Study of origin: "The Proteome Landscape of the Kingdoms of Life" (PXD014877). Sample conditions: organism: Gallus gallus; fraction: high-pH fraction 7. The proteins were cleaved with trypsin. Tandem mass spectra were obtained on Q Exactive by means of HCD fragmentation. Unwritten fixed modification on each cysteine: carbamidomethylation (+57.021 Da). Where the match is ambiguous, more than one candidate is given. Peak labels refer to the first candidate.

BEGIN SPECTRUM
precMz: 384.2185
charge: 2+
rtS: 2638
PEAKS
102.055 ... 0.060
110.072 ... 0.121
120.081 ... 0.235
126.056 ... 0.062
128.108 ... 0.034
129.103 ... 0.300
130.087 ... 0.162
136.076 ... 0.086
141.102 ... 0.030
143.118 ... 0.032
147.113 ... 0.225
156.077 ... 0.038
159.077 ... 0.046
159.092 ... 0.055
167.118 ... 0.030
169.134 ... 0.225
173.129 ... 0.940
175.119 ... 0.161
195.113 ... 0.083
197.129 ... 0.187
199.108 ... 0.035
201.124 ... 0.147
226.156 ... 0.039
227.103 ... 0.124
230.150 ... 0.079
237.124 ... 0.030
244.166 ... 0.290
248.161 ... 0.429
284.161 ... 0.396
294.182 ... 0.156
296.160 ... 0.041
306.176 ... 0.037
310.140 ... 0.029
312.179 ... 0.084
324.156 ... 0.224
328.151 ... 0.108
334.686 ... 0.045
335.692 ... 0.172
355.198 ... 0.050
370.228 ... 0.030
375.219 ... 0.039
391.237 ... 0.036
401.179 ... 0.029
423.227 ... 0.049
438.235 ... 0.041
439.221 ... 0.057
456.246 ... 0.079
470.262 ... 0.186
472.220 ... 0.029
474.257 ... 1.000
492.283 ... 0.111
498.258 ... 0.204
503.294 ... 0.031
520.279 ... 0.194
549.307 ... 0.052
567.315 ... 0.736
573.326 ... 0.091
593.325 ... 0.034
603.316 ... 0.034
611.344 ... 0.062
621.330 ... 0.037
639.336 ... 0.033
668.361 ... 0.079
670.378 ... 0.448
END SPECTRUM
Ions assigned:
102.055	imm E
129.103	y1-H2O
130.087	y1-NH3
147.113	y1
167.118	a2
195.113	b2
230.150	y2-H2O
248.161	y2
294.182	b3
310.140	int(PET-H2O)
328.151	int(PET)
335.692	y6^2
391.237	b4
423.227	int(PVPE)
456.246	y4-H2O
474.257	y4
492.283	a5
520.279	b5
573.326	y5
603.316	b6-H2O
621.330	b6
670.378	y6
Best match: PPVPETK
Estimated confidence: confident
PTMs: none
Theoretical neutral mass: 766.4225 Da
Precursor error: -0.1 ppm
Cleavage: one end was not made by the enzyme
Residues whose order the peaks leave open: none